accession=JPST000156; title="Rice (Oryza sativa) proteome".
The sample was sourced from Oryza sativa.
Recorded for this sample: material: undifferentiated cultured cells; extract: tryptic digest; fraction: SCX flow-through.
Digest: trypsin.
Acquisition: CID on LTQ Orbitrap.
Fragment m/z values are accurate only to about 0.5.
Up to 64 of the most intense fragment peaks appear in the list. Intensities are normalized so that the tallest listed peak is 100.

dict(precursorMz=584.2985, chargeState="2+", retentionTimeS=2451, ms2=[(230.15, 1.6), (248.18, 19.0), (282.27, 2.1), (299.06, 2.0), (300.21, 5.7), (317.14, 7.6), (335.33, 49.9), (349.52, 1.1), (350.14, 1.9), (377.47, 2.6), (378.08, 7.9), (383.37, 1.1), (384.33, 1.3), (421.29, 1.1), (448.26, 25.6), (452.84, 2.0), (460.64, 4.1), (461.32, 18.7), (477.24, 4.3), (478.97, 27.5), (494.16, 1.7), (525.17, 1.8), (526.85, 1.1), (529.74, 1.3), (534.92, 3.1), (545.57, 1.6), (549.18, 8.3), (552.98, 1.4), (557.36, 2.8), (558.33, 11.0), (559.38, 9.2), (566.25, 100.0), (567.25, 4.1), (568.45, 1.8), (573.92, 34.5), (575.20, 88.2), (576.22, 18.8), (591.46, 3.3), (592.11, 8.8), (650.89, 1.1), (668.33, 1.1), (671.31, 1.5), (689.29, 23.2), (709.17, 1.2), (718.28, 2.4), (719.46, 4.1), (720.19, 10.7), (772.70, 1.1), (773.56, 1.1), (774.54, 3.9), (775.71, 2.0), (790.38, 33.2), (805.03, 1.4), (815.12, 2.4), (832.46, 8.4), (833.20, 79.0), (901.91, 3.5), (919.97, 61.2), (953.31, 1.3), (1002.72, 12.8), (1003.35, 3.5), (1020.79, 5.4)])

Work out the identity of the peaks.
248.18 -> y2 +TK | 335.33 -> y3 +S | 448.26 -> y4 +I | 689.29 -> y6 +IQ | 790.38 -> y7 +T | 477.24 -> y8²⁺ +Y | 534.92 -> y9²⁺ +D | 378.08 -> b3 +[Acetyl]-GDY | 478.97 -> b4 +T | 592.11 -> b5 +I | 720.19 -> b6 +Q | 833.20 -> b7 +I | 317.14 -> y3-H2O | 558.33 -> y5-H2O | 815.12 -> b7-H2O | 1003.35 -> b9-H2O | 575.20 -> precursor-H2O²⁺

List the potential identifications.
[Acetyl]-GDYTIQISTK (secure)

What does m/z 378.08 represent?
m/z: 378.08 | Ion: b3 | Description: the first 3 residues (GDY), charge 1+

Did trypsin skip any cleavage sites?
Zero.

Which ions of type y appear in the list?
y2, y3, y4, y6, y7, y8 and y9.

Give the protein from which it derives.
Os05g0103500 protein (Os05g0103500, Q0DLG4), residues 2 to 11.